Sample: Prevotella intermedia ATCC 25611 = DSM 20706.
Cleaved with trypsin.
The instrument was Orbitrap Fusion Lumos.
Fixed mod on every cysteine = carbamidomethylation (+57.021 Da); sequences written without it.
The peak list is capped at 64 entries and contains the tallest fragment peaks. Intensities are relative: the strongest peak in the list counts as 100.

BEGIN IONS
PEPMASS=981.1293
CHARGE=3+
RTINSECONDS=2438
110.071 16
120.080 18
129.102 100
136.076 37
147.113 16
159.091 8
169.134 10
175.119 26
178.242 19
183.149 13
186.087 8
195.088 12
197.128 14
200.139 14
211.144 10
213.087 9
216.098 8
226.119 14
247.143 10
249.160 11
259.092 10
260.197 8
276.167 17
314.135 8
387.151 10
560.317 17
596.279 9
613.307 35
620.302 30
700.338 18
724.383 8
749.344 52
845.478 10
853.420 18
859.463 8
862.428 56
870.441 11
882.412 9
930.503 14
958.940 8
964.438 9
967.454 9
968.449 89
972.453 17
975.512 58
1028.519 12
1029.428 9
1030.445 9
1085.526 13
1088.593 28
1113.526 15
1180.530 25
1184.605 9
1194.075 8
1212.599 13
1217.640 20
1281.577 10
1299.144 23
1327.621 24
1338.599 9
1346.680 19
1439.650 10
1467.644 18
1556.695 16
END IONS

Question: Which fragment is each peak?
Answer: 968.449 = b7, 975.512 = y8, 862.428 = y7, 749.344 = y6, 136.076 = immonium Y, 620.302 = y5, 1088.593 = y9, 175.119 = y1, 1180.530 = b9, 1217.640 = y10, 1346.680 = y11, 853.420 = b6, 1467.644 = b12, 276.167 = y2, 1439.650 = a12, 259.092 = internal-EE, 387.151 = internal-EQE, 1281.577 = b10, 1338.599 = b11, 213.087 = internal-DP, 314.135 = internal-PDT, 724.383 = b5, 216.098 = internal-NT

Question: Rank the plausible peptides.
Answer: LRYQYEDPDTGEQEEILIENTETR
Confidence in the match: 99%

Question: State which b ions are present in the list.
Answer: b5, b6, b7, b9, b10, b11 and b12.

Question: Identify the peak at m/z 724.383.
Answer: m/z 724.383 represents b5, namely the first 5 residues (LRYQY), charge 1+.